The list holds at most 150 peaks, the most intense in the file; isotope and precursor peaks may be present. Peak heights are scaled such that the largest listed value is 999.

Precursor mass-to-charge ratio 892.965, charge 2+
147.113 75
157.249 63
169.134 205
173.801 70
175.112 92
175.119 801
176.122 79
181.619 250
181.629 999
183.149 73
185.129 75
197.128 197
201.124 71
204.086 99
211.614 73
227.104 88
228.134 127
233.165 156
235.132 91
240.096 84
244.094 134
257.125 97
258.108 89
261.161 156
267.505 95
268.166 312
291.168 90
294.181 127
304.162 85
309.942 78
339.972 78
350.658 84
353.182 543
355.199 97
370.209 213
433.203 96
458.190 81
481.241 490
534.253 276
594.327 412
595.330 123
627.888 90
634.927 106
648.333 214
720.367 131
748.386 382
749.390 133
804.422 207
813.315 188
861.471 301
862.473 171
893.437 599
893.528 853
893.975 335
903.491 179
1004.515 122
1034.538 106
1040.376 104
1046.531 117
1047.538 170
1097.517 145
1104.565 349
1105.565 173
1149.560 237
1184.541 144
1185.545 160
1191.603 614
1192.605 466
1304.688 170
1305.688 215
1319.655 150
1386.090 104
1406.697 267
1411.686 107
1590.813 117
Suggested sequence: [-17.0265]-QLQQLSGWLTLTEER (confidence 0.99)
Mods: cyclisation to pyroglutamate on the N-terminus
Monoisotopic mass: 1783.9105 Da
Explained intensity: 44%
Cleavages seen: 11 of 14
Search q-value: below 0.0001
Observed mass: 1783.915 Da
Identified fragments:
y1	175.119
y1 isotope	176.122
a2	197.128
internal LS	201.124
internal QQ	257.125
y2	304.162
b3	353.182
internal LQQ	370.209
y3	433.203
b4	481.241
y4	534.253
b5	594.327
b5 isotope	595.330
b7-H2O	720.367
y6	748.386
y6 isotope	749.390
y7	861.471
y7 isotope	862.473
y8	1047.538
y9	1104.565
y9 isotope	1105.565
y10	1191.603
y10 isotope	1192.605
y11	1304.688
y11 isotope	1305.688

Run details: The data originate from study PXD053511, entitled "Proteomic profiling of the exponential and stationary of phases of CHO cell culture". Taxon: Cricetulus griseus. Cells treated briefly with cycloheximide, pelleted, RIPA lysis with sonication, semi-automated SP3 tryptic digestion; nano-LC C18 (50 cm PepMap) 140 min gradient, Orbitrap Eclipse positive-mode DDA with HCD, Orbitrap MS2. Sample conditions: strain: CHO-K1GS (non-antibody producing); material: cell pellet; medium: CD FortiCHO with 4 mM L-glutamine; treatment: cycloheximide before harvest; dose: 100 µg/ml for 5 min; time: 96 h (exponential phase). Enzyme: trypsin. For these measurements the instrument was Orbitrap Eclipse and fragmentation was done by HCD.